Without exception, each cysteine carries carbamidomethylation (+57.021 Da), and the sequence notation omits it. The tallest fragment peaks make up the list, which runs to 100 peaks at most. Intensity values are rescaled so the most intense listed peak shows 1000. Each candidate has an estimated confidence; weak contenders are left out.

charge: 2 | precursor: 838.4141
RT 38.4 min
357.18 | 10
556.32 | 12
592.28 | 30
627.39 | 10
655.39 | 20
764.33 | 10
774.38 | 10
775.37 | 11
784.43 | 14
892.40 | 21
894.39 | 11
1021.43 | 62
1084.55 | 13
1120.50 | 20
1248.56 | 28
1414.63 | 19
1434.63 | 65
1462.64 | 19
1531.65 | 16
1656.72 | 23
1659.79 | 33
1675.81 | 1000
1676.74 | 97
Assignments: 1675.81 prec, 1434.63 y13, 1021.43 y9, 592.28 y5, 1248.56 y12, 892.40 y8, 1120.50 y10, 655.39 b6, 784.43 b7, 1084.55 b10, 556.32 b5, 774.38 y14++, 764.33 y7
Peptide matches:
  KIWGAVEQGDIGCSR	0.99
Modified residues: only the fixed ones | Molecular formula: C71H114N22O23S | Bonds covered: 8 of 14 | Neutral mass: 1674.814 Da

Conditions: The proteins underwent trypsin digestion. The instrument used was timsTOF Pro.